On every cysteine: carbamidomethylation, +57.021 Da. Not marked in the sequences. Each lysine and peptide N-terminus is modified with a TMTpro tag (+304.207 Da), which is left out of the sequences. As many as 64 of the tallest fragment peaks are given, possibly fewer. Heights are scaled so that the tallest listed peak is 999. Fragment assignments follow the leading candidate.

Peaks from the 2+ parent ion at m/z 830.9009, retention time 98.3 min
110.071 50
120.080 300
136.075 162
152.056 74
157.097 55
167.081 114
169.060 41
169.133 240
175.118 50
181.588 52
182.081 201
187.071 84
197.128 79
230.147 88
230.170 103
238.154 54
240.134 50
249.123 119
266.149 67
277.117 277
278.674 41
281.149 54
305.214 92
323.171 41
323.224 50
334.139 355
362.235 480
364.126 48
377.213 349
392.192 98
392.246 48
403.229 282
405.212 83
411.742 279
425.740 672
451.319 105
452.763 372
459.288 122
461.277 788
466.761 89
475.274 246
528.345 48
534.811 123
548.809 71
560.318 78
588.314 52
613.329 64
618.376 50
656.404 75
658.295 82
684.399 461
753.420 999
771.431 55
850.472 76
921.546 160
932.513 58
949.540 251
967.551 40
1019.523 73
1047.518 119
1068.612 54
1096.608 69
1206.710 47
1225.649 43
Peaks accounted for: 182.081 [y1 +Y] | 281.149 [y2 +V] | 362.235 [b1 +G] | 459.288 [b2 +P] | 684.399 [b4 +PQ] | 1047.518 [b7 +S(ph)PV] | 753.420 [b5-H3PO4] | 850.472 [b6-H3PO4] | 949.540 [b7-H3PO4] | 1096.608 [b8-H3PO4] | 1225.649 [b9-H3PO4] | 528.345 [a3] | 656.404 [a4] | 1019.523 [a7] | 323.171 [int PPQ] | 334.139 [int FEG] | 364.126 [int S(ph)PV] | 120.080 [imm F] | 136.075 [imm Y] | 305.214 [whole tag]
Match: GPPQS(ph)PVFEGVY
Match probability: 99%
Calculated monoisotopic mass: 1659.7870 Da
Error: +0.1 ppm
Share of listed intensity explained: 40%
Cleavages seen: 6 of 11
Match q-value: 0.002
Species: Mus musculus
Measured neutral mass: 1659.787 Da
Peptide ends: one end was not made by the enzyme

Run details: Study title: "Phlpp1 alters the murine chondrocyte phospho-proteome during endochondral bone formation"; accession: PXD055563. The sample originates from Mus musculus. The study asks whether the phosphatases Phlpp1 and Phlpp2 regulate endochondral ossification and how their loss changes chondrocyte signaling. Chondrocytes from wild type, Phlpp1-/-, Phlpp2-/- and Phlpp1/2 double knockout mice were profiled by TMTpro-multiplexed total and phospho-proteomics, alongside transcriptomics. Experimental condition: material: chondrocytes; extract: phosphopeptide enriched (Fe-NTA); fraction: 01. Proteolysis was carried out with trypsin. MS/MS acquired on Orbitrap Fusion Lumos.